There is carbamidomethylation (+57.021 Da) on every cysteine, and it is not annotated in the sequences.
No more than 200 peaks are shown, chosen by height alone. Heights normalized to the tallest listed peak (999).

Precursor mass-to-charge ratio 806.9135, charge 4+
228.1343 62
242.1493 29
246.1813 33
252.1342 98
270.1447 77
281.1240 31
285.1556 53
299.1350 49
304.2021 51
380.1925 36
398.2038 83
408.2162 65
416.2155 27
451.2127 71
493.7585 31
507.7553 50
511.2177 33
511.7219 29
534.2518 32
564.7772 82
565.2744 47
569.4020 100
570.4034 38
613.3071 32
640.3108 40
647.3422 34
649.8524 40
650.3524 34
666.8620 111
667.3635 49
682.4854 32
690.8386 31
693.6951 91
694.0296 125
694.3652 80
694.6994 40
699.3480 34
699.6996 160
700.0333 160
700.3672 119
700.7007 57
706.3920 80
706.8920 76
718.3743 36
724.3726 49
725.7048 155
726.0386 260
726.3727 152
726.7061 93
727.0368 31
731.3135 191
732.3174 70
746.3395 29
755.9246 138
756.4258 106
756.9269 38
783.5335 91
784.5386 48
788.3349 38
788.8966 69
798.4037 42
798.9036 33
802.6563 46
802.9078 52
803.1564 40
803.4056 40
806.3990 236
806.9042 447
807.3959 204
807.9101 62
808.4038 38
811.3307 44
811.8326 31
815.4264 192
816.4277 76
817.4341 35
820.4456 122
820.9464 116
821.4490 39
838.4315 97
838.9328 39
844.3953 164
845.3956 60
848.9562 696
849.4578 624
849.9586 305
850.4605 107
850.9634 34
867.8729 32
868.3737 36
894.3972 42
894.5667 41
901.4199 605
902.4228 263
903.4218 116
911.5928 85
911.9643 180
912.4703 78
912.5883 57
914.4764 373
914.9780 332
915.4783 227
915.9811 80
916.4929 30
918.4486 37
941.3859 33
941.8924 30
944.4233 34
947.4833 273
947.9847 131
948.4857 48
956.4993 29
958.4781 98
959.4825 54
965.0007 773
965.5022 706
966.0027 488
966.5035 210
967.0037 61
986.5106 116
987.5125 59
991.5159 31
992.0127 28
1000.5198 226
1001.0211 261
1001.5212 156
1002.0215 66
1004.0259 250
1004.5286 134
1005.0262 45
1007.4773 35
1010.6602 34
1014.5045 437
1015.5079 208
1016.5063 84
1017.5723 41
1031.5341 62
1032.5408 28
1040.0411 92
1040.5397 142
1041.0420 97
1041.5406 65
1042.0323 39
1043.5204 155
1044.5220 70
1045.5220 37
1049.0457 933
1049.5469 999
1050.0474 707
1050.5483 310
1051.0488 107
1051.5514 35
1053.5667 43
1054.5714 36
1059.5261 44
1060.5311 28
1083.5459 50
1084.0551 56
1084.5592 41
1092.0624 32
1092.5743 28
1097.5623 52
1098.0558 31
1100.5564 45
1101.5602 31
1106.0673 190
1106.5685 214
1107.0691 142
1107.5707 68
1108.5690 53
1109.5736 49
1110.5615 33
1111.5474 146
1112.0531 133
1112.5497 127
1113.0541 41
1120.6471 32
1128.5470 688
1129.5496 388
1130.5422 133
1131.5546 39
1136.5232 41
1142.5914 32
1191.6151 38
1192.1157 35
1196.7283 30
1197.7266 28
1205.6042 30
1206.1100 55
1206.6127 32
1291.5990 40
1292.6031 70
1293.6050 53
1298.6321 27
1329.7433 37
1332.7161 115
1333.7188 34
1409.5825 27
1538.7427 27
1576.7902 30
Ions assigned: 534.2518 y4 | 647.3422 y5 +L | 718.3743 y6 +A | 815.4264 y7 +P | 408.2162 y7^2 | 1043.5204 y9 +PM | 1142.5914 y10 +V | 649.8524 y11^2 +R | 706.3920 y12^2 +I | 755.9246 y13^2 +V | 820.4456 y14^2 +E | 848.9562 y15^2 +G | 914.4764 y16^2 +M | 965.0007 y17^2 +T | 1000.5198 y18^2 +A | 1049.0457 y19^2 +P | 699.6996 y19^3 | 1106.0673 y20^2 +N | 731.3135 b6 | 844.3953 b7 +L | 901.4199 b8 +G | 451.2127 b8^2 | 1014.5045 b9 +L | 507.7553 b9^2 | 1128.5470 b10 +N | 564.7772 b10^2 | 613.3071 b11^2 +P | 699.3480 b13^2 +AT | 1205.6042 b22^2 | 798.4037 y7-NH3 | 991.5159 y18-H2O^2 | 1040.0411 y19-H2O^2 | 1040.5397 y19-NH3^2 | 1097.5623 y20-NH3^2 | 640.3108 b12-NH3^2 | 690.8386 b13-NH3^2 | 986.5106 a9 | 1100.5564 a10 | 802.6563 p-NH3^4 | 228.1343 LN internal | 252.1342 PAT-H2O internal | 270.1447 PAT internal | 285.1556 GLN internal | 565.2744 b10^2+i | 650.3524 y11^2+i | 700.0333 y19^3+i | 700.3672 y19^3+2i | 700.7007 y19^3+3i | 706.8920 y12^2+i | 732.3174 b6+i | 756.4258 y13^2+i | 756.9269 y13^2+2i | 802.9078 p-NH3^4+i | 803.1564 p-NH3^4+2i | 803.4056 p-NH3^4+3i | 816.4277 y7+i | 817.4341 y7+2i | 820.9464 y14^2+i | 821.4490 y14^2+2i | 845.3956 b7+i | 849.4578 y15^2+i | 849.9586 y15^2+2i | 850.4605 y15^2+3i | 902.4228 b8+i | 903.4218 b8+2i | 914.9780 y16^2+i | 915.4783 y16^2+2i | 915.9811 y16^2+3i | 965.5022 y17^2+i | 966.0027 y17^2+2i | 966.5035 y17^2+3i | 987.5125 a9+i | 992.0127 y18-H2O^2+i | 1001.0211 y18^2+i | 1001.5212 y18^2+2i | 1002.0215 y18^2+3i | 1015.5079 b9+i | 1016.5063 b9+2i | 1041.0420 y19-NH3^2+i | 1041.5406 y19-NH3^2+2i | 1044.5220 y9+i | 1045.5220 y9+2i | 1049.5469 y19^2+i | 1050.0474 y19^2+2i | 1050.5483 y19^2+3i | 1098.0558 y20-NH3^2+i | 1101.5602 a10+i | 1106.5685 y20^2+i | 1107.0691 y20^2+2i | 1107.5707 y20^2+3i | 1129.5496 b10+i | 1206.1100 b22^2+i | 1206.6127 b22^2+2i
Call: AIRDCDLGLNPATMGEVIRVPMPALTEER - near certain, 99%
Modifications: only the fixed ones | Calculated monoisotopic mass: 3223.6152 Da | Matched intensity: 69% | Bond coverage: 19 of 28 | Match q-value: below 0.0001 | Organism: Cupriavidus necator | Order not fixed by the main ion series: A1-D6, P21-M22, T26-R29

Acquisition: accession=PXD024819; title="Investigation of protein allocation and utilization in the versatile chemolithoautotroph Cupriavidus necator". The specimen is from Cupriavidus necator H16. Recorded for this sample: strain: H16 (DSM 428); genome: GCA_000009285.2; material: whole cells; setting: chemostat steady state; medium: minimal medium, ammonium limitation (fructose carbon source); dilution rate: 0.25 per hour. Proteolysis: trypsin. The fragmentation method was HCD, and the measurements were made on Q Exactive HF.